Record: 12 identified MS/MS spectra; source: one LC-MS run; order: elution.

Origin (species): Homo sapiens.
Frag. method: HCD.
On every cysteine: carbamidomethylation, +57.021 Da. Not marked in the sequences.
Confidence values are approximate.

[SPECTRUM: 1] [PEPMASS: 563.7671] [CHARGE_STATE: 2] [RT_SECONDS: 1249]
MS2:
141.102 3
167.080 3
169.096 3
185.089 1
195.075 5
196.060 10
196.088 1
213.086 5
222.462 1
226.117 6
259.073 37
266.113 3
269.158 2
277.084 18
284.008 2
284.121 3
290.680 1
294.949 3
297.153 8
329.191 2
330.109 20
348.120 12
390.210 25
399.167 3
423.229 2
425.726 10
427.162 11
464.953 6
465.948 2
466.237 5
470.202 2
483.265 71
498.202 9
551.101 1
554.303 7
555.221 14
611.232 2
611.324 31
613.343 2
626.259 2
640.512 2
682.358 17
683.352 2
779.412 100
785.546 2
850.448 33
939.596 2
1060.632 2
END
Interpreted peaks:
y3	329.19
y5	483.27
y6	554.30
y7	611.32
y8	682.36
y9	779.41
y9++	390.21
y10	850.45
y10++	425.73
b2	277.08
b3	348.12
y5-NH3	466.24
b2-CH4SO	213.09
b2-H2O	259.07
b3-CH4SO	284.12
b3-H2O	330.11
b4-H2O	427.16
b5-H2O	498.20
b6-H2O	555.22
b7-H2O	626.26
internal AP-CO	141.10
internal AP	169.10
internal PAG	226.12
internal APAG	297.15
Best candidate: EM(+15.99)APAGAPGPGR, 99%
Modifications: oxidation on M2
Bond coverage: 7 of 11
Order not shown by the fragments: E1-M2, P8-G9, P10-R12

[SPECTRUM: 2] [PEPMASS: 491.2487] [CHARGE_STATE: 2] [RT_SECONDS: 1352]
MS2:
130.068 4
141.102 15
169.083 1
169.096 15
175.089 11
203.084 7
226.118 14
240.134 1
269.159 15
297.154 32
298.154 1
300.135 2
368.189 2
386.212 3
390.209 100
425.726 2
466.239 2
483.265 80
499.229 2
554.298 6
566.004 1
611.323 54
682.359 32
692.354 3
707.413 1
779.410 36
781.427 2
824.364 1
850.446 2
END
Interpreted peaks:
y4	386.21
y5	483.27
y6	554.30
y7	611.32
y8	682.36
y9	779.41
y9++	390.21
y10	850.45
y10++	425.73
b2	203.08
b3	300.14
b6	499.23
y5-NH3	466.24
a2	175.09
internal AP-CO	141.10
internal AP	169.10
internal PAG	226.12
internal APA	240.13
internal APAG	297.15
Best candidate: MAPAGAPGPGR, 99%
Modifications: none
Bond coverage: 7 of 10
Order not shown by the fragments: G8-R11

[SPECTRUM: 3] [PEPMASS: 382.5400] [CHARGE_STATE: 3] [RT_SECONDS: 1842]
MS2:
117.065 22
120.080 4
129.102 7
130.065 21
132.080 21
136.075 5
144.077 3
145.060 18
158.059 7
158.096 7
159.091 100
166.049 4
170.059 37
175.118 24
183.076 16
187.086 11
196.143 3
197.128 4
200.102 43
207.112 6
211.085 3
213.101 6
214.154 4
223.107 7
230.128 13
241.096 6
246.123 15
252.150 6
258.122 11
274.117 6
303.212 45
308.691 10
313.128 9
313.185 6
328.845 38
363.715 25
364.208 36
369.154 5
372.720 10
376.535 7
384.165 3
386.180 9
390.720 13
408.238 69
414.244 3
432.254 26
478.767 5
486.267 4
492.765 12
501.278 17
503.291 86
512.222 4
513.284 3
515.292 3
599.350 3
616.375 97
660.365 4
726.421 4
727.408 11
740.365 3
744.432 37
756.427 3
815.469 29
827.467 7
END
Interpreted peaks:
y1	175.12
y2	303.21
y3	432.25
y4	503.29
y4++	252.15
y5	616.38
y5++	308.69
y6	744.43
y6++	372.72
y7	815.47
y7++	408.24
y8++	501.28
b2	145.06
y3-H2O	414.24
y4-NH3	486.27
y5-NH3	599.35
y6-H2O	726.42
y6-NH3	727.41
y6-H2O++	363.72
y6-NH3++	364.21
y8-NH3++	492.77
b3-H2O	313.13
b4-H2O	384.17
b5-H2O	512.22
a2	117.07
precursor-H2O+++	376.54
internal AQ	200.10
internal WA-CO	230.13
internal SW-CO	246.12
internal WA	258.12
internal SW	274.12
internal AQI	313.19
internal WAQ	386.18
immonium W	159.09
Best candidate: GSWAQIAEKR, 99%
Modifications: none
Bond coverage: 8 of 9
Order not shown by the fragments: G1-S2

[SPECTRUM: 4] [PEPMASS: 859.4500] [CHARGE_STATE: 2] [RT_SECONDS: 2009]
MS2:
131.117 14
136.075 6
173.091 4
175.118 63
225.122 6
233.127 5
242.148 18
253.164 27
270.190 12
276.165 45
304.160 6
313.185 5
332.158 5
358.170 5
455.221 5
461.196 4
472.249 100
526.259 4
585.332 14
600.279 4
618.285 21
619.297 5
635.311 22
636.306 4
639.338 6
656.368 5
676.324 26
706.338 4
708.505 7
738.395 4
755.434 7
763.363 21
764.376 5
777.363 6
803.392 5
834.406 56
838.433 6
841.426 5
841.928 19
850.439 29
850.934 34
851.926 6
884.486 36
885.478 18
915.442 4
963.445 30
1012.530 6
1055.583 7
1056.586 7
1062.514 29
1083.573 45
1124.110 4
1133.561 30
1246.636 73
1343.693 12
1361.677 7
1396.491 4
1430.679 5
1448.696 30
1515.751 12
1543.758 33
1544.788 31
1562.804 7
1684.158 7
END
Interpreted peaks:
y1	175.12
y2	304.16
y5	635.31
y6	706.34
y7	763.36
y8	834.41
y9	963.45
y10	1062.51
y11	1133.56
y12	1246.64
y13	1361.68
y14	1448.70
b2	270.19
b4	472.25
b5	585.33
b6	656.37
b7	755.43
b8	884.49
b10	1012.53
b11	1083.57
b13	1343.69
b15	1543.76
y3-NH3	358.17
y5-NH3	618.29
y14-H2O	1430.68
b2-NH3	253.16
b4-NH3	455.22
b6-NH3	639.34
a11	1055.58
precursor-H2O++	850.44
precursor-NH3++	850.93
internal APY	332.16
immonium Y	136.08
a11 isotope	1056.59
Best candidate: IRSDLAVEAGAPYAER, 90%
Modifications: none
Bond coverage: 13 of 15
Order not shown by the fragments: I1-R2, P12-Y13

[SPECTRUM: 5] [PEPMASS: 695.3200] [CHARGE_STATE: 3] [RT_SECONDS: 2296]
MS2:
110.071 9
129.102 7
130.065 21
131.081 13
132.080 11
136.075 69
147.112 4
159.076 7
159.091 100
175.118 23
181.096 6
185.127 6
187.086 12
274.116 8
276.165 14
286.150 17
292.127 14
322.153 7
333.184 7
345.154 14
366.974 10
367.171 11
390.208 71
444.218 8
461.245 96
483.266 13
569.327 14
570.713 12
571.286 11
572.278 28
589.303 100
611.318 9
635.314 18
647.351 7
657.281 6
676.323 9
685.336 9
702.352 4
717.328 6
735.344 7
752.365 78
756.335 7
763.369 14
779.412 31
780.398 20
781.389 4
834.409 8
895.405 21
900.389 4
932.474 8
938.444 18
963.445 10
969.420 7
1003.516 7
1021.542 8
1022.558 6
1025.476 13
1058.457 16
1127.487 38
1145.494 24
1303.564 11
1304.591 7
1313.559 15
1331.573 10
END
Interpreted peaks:
y1	175.12
y3	333.18
y4	390.21
y5	461.25
y6	589.30
y7	752.37
y8	938.44
y9	1025.48
y11	1303.56
y13++	756.34
b2	159.08
b3	345.15
b4	444.22
b5	572.28
b8	895.41
b9	1058.46
b10	1145.49
b11	1331.57
y6-H2O	571.29
y6-H2O++	286.15
y7-NH3	735.34
b10-H2O	1127.49
b11-H2O	1313.56
b11-H2O++	657.28
a2	131.08
internal SW	274.12
internal YQ	292.13
immonium H	110.07
immonium Y	136.08
immonium W	159.09
Best candidate: SAWVQHADYSWYQAGSAR picked at isotope +1, 90%
Modifications: none
Bond coverage: 14 of 17
Order not shown by the fragments: S1-A2, H6-A7, S16-A17

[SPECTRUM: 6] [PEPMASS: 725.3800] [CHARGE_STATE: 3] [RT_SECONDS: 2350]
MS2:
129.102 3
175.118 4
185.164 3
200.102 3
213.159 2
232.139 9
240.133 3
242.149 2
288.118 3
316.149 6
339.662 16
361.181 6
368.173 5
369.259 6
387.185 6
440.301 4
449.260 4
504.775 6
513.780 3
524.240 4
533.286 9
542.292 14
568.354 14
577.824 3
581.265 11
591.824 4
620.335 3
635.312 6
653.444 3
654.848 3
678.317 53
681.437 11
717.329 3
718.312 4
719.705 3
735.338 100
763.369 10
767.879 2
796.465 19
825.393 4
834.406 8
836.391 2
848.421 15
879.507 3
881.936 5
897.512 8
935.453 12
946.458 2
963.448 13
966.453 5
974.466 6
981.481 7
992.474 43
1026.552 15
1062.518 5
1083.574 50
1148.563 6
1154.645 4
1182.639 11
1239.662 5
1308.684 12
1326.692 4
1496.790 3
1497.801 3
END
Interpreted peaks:
y1	175.12
y2	232.14
y3	361.18
y4	524.24
y5	581.27
y6	678.32
y6++	339.66
y7	735.34
y7++	368.17
y8	848.42
y9	935.45
y10	992.47
y12	1148.56
b3	369.26
b5	568.35
b6	681.44
b7	796.47
b8	897.51
b8++	449.26
b9	1026.55
b9++	513.78
b10	1083.57
b10++	542.29
b11	1182.64
b11++	591.82
b12	1239.66
b12++	620.34
b13	1326.69
b15	1496.79
y7-H2O	717.33
y7-NH3	718.31
y10-H2O	974.47
b8-H2O	879.51
b9-H2O++	504.78
b10-H2O++	533.29
b13-H2O	1308.68
b13-H2O++	654.85
a6	653.44
a11	1154.65
precursor-NH3+++	719.71
internal LV-CO	185.16
internal AQ	200.10
internal LV	213.16
internal QL	242.15
internal TEG	288.12
internal TEGV	387.19
b15 isotope	1497.80
Best candidate: RLVAQLDTEGVGSLGPGYEGR, 90%
Modifications: none
Bond coverage: 17 of 20
Order not shown by the fragments: R1-V3, A4-Q5

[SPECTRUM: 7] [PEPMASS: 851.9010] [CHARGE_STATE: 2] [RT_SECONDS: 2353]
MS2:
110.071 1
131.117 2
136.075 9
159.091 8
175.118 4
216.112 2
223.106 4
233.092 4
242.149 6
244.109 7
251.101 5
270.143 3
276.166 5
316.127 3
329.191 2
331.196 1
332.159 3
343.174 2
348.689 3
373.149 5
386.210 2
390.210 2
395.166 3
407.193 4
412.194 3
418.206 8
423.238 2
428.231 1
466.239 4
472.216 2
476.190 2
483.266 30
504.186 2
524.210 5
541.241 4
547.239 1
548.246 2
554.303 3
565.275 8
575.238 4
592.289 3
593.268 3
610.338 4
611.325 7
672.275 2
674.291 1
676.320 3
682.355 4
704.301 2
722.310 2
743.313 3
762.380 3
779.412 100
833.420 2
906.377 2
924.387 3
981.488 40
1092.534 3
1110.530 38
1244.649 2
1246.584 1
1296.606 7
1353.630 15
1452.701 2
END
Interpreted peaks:
y1	175.12
y3	329.19
y4	386.21
y5	483.27
y6	554.30
y7	611.33
y8	682.36
y9	779.41
y9++	390.21
y11	981.49
y12	1110.53
y13	1296.61
y14	1353.63
y15	1452.70
b2	251.10
b4	407.19
b5	593.27
b6	722.31
b8	924.39
y5-NH3	466.24
y9-NH3	762.38
y10-NH3	833.42
b2-H2O	233.09
b3-H2O	332.16
b6-H2O	704.30
b8-H2O	906.38
a2	223.11
a5	565.28
internal GW-CO	216.11
internal GW	244.11
internal WE	316.13
internal VGW	343.17
internal GWE	373.15
internal VGWE	472.22
internal GWEM	504.19
immonium Y	136.08
immonium W	159.09
Best candidate: YSVGWEMAPAGAPGPGR, 99%
Modifications: none
Bond coverage: 13 of 16
Order not shown by the fragments: Y1-S2, M7-A8, P15-G16

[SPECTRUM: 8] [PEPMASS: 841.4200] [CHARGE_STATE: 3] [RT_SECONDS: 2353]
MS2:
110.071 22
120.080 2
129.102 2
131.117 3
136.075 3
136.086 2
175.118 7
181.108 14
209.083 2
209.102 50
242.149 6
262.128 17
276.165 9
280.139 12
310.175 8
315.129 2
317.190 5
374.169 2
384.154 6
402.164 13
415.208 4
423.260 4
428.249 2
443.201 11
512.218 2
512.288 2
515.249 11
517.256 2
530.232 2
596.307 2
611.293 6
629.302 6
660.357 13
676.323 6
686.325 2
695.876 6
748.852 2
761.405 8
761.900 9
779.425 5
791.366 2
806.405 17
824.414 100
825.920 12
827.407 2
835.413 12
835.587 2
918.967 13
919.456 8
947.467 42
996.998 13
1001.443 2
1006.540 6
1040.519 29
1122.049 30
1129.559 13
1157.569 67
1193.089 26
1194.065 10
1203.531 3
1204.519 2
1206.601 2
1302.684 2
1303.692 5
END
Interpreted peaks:
y16++	761.41
y17++	825.92
y18++	918.97
y19++	947.47
y20++	997.00
y21++	1040.52
y22++	1122.05
y23++	1157.57
y24++	1193.09
b2	209.10
b3	280.14
b4	443.20
b5	530.23
b6	629.30
b7	686.33
b9	1001.44
y2-H2O	242.15
b3-H2O	262.13
b5-H2O	512.22
b6-H2O	611.29
a2	181.11
a4	415.21
precursor-H2O+++	835.41
immonium H	110.07
immonium Y	136.08
Best candidate: HAAYSVGWEM(+15.99)APAGAPGPGRLVAQL, 90%
Modifications: oxidation on M10
Bond coverage: 9 of 24
Order not shown by the fragments: M10-L25

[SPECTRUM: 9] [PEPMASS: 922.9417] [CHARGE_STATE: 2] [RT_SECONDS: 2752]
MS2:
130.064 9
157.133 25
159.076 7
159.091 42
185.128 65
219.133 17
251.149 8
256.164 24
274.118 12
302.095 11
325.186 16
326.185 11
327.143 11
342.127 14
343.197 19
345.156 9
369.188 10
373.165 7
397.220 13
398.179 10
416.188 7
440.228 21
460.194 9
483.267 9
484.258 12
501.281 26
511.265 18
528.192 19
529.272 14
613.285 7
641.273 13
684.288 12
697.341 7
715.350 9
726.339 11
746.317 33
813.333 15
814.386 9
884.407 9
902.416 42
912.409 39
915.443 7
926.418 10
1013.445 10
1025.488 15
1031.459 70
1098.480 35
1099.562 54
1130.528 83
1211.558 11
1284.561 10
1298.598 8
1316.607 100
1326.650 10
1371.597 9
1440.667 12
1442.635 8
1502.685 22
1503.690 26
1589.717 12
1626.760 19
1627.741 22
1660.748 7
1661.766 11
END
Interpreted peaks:
y2	219.13
y7	746.32
y8	902.42
y9	1031.46
y10	1130.53
y11	1316.61
y12	1502.69
y13	1589.72
y14	1660.75
b2	185.13
b3	256.16
b4	343.20
b5	529.27
b6	715.35
b9	1099.56
b14	1626.76
y8-H2O	884.41
y9-H2O	1013.45
y11-H2O	1298.60
b4-H2O	325.19
b5-H2O	511.27
b6-H2O	697.34
a2	157.13
a5	501.28
internal AS	159.08
internal SW	274.12
internal EDG	302.10
internal ASW-H2O	327.14
internal PED	342.13
internal ASW	345.16
internal WW	373.17
internal AASW	416.19
internal SWW	460.19
internal PEDGE	528.19
internal PEDGEL	641.27
immonium W	159.09
y12 isotope	1503.69
Best candidate: LAASWWVERPEDGELS, 99%
Modifications: none
Bond coverage: 9 of 15
Order not shown by the fragments: L1-A2, P10-E14, L15-S16

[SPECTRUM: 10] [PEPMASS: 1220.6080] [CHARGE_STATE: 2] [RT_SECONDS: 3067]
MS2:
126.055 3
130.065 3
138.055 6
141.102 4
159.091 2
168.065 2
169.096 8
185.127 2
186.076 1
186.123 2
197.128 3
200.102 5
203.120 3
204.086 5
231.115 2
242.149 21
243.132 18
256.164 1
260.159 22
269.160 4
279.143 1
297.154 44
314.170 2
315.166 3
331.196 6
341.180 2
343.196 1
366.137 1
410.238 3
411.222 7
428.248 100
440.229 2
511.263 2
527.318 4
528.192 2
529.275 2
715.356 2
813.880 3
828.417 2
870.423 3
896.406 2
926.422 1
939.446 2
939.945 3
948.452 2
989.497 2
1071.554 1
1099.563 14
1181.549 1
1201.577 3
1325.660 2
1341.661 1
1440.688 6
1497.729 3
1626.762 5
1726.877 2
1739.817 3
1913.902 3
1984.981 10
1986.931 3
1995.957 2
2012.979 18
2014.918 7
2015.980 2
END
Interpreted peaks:
y2	260.16
y3	331.20
y4	428.25
y5	527.32
y13	1341.66
b2	185.13
b3	256.16
b4	343.20
b5	529.28
b6	715.36
b9	1099.56
b11	1325.66
b12	1440.69
b13	1497.73
b14	1626.76
b14++	813.88
b15	1739.82
b15++	870.42
b17	1913.90
b18	2012.98
y2-H2O	242.15
y2-NH3	243.13
y3-NH3	314.17
y4-H2O	410.24
y4-NH3	411.22
b5-H2O	511.26
b17-H2O++	948.45
b18-NH3	1995.96
a18	1984.98
internal PA-CO	141.10
internal PA	169.10
internal VP	197.13
internal AQ	200.10
internal PAQ	297.15
internal PEDGE	528.19
immonium W	159.09
Best candidate: LAASWWVERPEDGELSSVPAQL, 99%
Modifications: none
Bond coverage: 15 of 21
Order not shown by the fragments: L1-A2, V7-R9, P10-E11, Q21-L22

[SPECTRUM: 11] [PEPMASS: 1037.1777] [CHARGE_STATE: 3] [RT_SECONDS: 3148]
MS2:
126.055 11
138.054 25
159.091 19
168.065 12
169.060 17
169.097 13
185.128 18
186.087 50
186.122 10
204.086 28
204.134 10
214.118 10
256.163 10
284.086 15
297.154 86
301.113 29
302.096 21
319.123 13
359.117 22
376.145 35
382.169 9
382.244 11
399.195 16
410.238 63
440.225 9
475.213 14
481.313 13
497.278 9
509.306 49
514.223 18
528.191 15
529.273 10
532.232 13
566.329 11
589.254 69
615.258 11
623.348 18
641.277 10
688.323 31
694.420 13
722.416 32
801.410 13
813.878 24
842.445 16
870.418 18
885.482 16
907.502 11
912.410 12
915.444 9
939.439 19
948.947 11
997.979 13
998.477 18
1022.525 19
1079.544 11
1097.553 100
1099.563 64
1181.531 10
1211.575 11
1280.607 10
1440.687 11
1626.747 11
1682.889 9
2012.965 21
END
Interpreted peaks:
y3	319.12
y4	376.15
y5	475.21
y6	532.23
y7	589.25
y8	688.32
y9	801.41
y12	1097.55
b2	185.13
b3	256.16
b5	529.27
b9	1099.56
b12	1440.69
b14	1626.75
b14++	813.88
b15++	870.42
b18	2012.97
y3-H2O	301.11
y3-NH3	302.10
y4-NH3	359.12
y6-H2O	514.22
y12-H2O	1079.54
b18-H2O++	997.98
b18-NH3++	998.48
internal PA	169.10
internal GQ	186.09
internal VGG	214.12
internal PAQ	297.15
internal PAQL	410.24
internal PAQLV	509.31
internal PEDGE	528.19
internal PAQLVG	566.33
internal PEDGEL	641.28
immonium W	159.09
Best candidate: LAASWWVERPEDGELSSVPAQLVGGVGQDG, 99%
Modifications: none
Bond coverage: 15 of 29
Order not shown by the fragments: L1-A2, S4-W5, W6-R9, P10-D12, G13-E14, S16-V18, P19-Q21, Q28-G30

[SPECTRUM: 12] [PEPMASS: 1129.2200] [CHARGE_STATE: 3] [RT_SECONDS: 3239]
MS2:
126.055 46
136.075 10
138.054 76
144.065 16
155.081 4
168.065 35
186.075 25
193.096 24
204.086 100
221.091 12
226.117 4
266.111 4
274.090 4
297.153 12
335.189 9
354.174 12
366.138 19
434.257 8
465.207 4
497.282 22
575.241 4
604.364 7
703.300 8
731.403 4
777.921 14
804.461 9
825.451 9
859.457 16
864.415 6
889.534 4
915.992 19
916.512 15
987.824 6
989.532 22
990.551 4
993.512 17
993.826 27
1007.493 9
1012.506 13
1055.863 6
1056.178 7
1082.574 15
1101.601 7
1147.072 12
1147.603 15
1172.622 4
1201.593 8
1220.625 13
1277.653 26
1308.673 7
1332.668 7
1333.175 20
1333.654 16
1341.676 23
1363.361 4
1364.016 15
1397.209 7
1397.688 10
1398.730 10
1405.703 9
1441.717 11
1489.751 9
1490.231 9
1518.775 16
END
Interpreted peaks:
y3	335.19
y4	434.26
y6	604.36
y9	889.53
y11	1101.60
y14	1398.73
y15++	777.92
y16++	859.46
y17++	915.99
y18++	989.53
y19++	1082.57
y20++	1147.07
y21++	1220.63
y22++	1277.65
y23++	1341.68
y24++	1405.70
y26++	1489.75
y27+++	1012.51
b2	221.09
b6	575.24
b7	703.30
y23-H2O++	1332.67
y23-NH3++	1333.18
y24-NH3++	1397.21
a2	193.10
internal GPA	226.12
internal PAQ	297.15
internal GPAQ	354.17
immonium Y	136.08
Best candidate: GYEGPAQQNFEWFLYRPEAPDTALGIVSTK picked at isotope +1, 90%
Modifications: none
Bond coverage: 19 of 29
Order not shown by the fragments: G1-Y2, P5-A6, P17-A19, P20-D21, T22-L24, G25-I26, S28-K30